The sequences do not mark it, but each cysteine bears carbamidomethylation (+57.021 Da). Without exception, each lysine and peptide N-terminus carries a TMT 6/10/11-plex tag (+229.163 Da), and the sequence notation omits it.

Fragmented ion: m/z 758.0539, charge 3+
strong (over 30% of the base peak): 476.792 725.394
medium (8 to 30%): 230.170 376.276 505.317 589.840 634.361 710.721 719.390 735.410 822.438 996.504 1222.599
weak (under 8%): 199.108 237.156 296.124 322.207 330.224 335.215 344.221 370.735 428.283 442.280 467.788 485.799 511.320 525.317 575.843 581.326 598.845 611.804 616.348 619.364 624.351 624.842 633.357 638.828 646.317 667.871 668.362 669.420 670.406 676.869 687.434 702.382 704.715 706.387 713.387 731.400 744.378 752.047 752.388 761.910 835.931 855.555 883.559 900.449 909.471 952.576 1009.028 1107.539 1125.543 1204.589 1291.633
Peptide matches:
* SRLTPVS(ph)PESSSTEEK, probability 0.99
Modified residues: phosphorylation on S7; Monoisotopic mass: 2271.1401 Da; Precursor error: -0.1 ppm; Bonds covered: 12 of 15; Protein match: Sequestosome-1 (SQSTM1, Q13501); Location: 266-281; Taxon: Homo sapiens; Observed mass: 2271.140 Da; Order not fixed by the main ion series: S1-R2, L3-T4, P5-V6
Fragment ions:
199.11: internal-TP
230.17: cleaved tag
237.16: b2++
335.22: b4-H2O++
344.22: b4++
376.28: y1
442.28: b6++
476.79: b7-H3PO4++
505.32: y2
525.32: b8-H3PO4++
589.84: b9-H3PO4++
611.80: y9++
616.35: y3-H2O
633.36: b10-H3PO4++
634.36: y3
638.83: b9++
646.32: y10-H3PO4++
669.42: b4-H2O
670.41: b4-NH3
676.87: b11-H3PO4++
687.43: b4
725.39: precursor-H3PO4+++
735.41: y4
744.38: y12-H3PO4++
752.05: precursor-H2O+++
752.39: precursor-H2O+++ iso1
822.44: y5
855.56: a6
883.56: b6
909.47: y6
952.58: b7-H3PO4
996.50: y7
1107.54: y8-H2O
1125.54: y8
1204.59: y9-H2O
1222.60: y9
1291.63: y10-H3PO4

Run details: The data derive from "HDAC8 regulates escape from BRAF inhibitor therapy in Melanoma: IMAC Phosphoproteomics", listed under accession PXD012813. organism=Homo sapiens. The sample: material: melanoma cell line cells; extract: IMAC phosphoserine/phosphothreonine enrichment (phosphotyrosine IP flow-through); fraction: fraction 04. The spectra were recorded on Q Exactive.